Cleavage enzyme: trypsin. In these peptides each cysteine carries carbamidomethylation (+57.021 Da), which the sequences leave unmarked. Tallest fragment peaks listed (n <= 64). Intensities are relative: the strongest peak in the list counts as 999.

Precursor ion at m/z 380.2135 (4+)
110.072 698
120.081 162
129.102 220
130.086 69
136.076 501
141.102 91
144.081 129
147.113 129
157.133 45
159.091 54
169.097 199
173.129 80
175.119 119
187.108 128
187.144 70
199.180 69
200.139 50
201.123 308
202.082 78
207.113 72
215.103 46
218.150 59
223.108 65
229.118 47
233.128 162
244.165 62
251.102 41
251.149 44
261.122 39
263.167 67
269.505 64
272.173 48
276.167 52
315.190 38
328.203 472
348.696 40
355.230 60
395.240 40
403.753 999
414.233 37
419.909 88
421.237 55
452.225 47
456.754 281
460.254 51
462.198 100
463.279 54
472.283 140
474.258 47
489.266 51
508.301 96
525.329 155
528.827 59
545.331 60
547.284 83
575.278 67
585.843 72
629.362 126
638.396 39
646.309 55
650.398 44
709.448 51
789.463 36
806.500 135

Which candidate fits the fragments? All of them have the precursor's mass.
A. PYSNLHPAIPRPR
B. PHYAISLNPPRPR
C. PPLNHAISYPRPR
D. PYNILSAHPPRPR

The answer is A, PYSNLHPAIPRPR. The b and y ion matches total 19 for A, 5 for B, 5 for C and 8 for D.

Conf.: very strong
Peaks accounted for: 110.072 is immonium H | 136.076 is immonium Y | 141.102 is int. PA-CO | 169.097 is int. PA | 175.119 is y1 | 202.082 is int. SN | 223.108 is int. YS-CO | 233.128 is a2 | 251.102 is int. YS | 251.149 is int. LH | 261.122 is b2 | 263.167 is y4++ | 269.505 is y7+++ | 272.173 is y2 | 315.190 is y8+++ | 355.230 is y6++ | 395.240 is y7-NH3++ | 403.753 is y7++ | 419.909 is y11+++ | 452.225 is int. SNLH | 462.198 is b4 | 472.283 is y8++ | 474.258 is y12+++ | 508.301 is y4-NH3 | 525.329 is y4 | 528.827 is y9++ | 547.284 is a5 | 575.278 is b5 | 585.843 is y10++ | 629.362 is y11++ | 709.448 is y6 | 789.463 is y7-NH3 | 806.500 is y7